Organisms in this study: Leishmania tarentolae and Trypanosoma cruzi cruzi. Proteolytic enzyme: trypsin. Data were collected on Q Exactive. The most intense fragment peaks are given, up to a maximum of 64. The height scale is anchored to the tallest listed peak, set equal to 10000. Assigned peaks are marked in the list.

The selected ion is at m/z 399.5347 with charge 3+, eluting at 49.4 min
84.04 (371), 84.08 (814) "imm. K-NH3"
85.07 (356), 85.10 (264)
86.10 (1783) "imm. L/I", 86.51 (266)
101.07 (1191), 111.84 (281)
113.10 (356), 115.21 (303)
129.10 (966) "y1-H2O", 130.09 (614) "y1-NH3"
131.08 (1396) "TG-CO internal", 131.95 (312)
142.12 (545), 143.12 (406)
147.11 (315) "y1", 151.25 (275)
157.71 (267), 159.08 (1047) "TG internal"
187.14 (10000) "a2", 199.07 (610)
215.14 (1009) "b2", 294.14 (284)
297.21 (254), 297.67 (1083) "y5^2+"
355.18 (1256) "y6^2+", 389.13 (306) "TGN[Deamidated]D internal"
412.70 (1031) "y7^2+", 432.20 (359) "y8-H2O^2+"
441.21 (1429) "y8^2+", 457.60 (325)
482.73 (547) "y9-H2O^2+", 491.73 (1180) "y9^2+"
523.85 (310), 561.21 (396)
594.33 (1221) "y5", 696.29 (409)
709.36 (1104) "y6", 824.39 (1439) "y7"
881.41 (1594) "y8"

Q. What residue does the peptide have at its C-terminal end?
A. That is lysine (K).

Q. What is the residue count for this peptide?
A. Length: 11 residues.

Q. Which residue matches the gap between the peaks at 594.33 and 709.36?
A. The gap amounts to 115.03; the matching residue is aspartate (D) at residue mass 115.03.

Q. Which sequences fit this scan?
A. {"TITGN[Deamidated]DGRFSK": "99%"}